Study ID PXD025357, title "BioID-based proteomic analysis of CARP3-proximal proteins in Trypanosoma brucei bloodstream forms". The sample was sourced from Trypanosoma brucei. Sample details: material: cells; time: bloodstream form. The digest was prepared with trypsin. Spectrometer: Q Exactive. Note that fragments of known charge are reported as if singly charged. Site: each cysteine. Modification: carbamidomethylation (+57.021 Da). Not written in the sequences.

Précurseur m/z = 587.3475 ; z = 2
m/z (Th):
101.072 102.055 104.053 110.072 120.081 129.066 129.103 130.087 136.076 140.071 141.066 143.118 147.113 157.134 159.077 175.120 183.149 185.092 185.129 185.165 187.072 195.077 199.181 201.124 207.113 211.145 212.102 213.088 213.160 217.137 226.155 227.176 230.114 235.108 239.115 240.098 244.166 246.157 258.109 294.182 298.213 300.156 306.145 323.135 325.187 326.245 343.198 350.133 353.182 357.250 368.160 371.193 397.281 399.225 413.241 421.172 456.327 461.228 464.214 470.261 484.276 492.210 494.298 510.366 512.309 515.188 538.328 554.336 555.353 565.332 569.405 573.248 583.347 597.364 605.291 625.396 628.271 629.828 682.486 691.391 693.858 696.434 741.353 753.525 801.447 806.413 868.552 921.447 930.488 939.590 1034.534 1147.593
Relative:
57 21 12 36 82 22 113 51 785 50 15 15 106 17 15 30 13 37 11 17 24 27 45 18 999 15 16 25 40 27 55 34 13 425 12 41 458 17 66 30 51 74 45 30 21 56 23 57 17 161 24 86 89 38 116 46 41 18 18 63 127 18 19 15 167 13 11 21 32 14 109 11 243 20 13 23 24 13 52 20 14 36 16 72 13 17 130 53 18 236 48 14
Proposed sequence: AYADAILVIPK
Confidence: confident
Other candidates: none
Mods: none
Matched intensity: 71%
Cleavages seen: 8 of 10
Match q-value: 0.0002
From protein: T-complex protein 1, zeta subunit, putative (Tb11.02.0750, Q386I7)
Residues: 445-455
Taxon: Trypanosoma brucei
Residues whose order the peaks leave open: A1-Y2, L7-V8
Marked peaks: 129.103 = y1-H2O+; 130.087 = y1-NH3+; 136.076 = imm Y; 147.113 = y1+; 157.134 = internal AI-CO; 159.077 = internal AD-CO; 183.149 = internal IP-CO; 185.129 = internal AI; 185.165 = internal LV-CO; 187.072 = internal AD; 199.181 = internal IL-CO; 207.113 = a2+; 211.145 = internal IP; 213.160 = internal LV; 226.155 = y2-H2O+; 227.176 = internal IL; 235.108 = b2+; 244.166 = y2+; 258.109 = internal ADA; 298.213 = internal AIL; 300.156 = internal DAI; 306.145 = b3+; 326.245 = internal ILV; 350.133 = internal YAD; 357.250 = y3+; 371.193 = internal ADAI; 397.281 = internal AILV; 413.241 = internal DAIL; 421.172 = b4+; 464.214 = a5+; 492.210 = b5+; 569.405 = y5+; 605.291 = b6+; 682.486 = y6+; 753.525 = y7+; 868.552 = y8+; 939.590 = y9+